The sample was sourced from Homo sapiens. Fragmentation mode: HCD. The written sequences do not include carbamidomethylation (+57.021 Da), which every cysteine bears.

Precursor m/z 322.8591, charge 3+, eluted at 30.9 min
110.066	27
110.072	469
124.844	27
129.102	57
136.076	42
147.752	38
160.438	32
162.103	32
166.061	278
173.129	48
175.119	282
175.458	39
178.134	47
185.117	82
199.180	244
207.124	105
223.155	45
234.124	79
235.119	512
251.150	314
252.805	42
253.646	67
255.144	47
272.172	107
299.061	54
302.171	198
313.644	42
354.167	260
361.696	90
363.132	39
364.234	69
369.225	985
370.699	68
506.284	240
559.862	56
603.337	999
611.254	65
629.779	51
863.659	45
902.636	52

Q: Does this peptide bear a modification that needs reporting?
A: No reportable modification.

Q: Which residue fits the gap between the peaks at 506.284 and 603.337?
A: The spacing comes out at 97.053. That corresponds to proline (P), residue mass 97.053.

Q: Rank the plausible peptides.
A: LLHPHPPR
Confidence: secure, 99%
Other contenders: none

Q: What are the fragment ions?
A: 175.12 y(1), 272.17 y(2), 369.23 y(3), 185.12 y(3)²⁺, 506.28 y(4), 253.65 y(4)²⁺, 603.34 y(5), 302.17 y(5)²⁺, 370.70 y(6)²⁺, 364.23 b(3), 255.14 y(2)-NH3, 199.18 a(2), 207.12 internal HP-CO, 223.16 internal LH-CO, 235.12 internal HP, 251.15 internal LH, 110.07 Imm-H

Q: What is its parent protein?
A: Forkhead box protein D4-like 1 (FOXD4L1, Q9NU39), residues 261 to 268 (not unique: other genes encoding it, 1).

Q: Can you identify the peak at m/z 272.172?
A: m/z 272.172 corresponds to y(2), i.e. the last 2 residues (PR), charge 1+.

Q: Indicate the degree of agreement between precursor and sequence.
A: The m/z calculates to 322.8592, so the error is -0.5 ppm.

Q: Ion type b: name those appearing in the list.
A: b3.